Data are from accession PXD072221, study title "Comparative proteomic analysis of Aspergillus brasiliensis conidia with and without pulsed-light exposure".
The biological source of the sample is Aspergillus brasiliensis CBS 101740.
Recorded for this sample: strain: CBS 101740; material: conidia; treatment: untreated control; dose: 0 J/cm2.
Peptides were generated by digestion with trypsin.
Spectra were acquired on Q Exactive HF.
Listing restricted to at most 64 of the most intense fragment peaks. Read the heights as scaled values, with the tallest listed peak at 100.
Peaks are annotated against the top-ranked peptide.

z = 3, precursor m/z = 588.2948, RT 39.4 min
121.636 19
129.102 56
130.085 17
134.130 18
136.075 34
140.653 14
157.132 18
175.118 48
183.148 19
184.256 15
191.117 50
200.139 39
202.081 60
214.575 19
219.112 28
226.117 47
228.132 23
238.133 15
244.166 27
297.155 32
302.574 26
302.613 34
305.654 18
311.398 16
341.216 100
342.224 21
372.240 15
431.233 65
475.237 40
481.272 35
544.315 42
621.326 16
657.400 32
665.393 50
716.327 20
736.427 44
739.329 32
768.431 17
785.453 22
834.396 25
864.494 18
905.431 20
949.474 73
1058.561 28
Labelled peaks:
ion	m/z
int. LIN	341.22
y4	431.23
a2	191.12
y1	175.12
y5	544.32
y6	657.40
b2	219.11
y10	1058.56
y7	785.45
y7-NH3	768.43
Ranked matches: {"FANDEKSADQLINAAR": "fairly confident, 90%"}
Chemical formula: C74H119N23O27 | Theoretical neutral mass: 1761.8646 Da | Intensity explained: 31% | Species: Aspergillus brasiliensis | Order taken from the database: F1-A2, N3-K6, S7-D9, N13-A15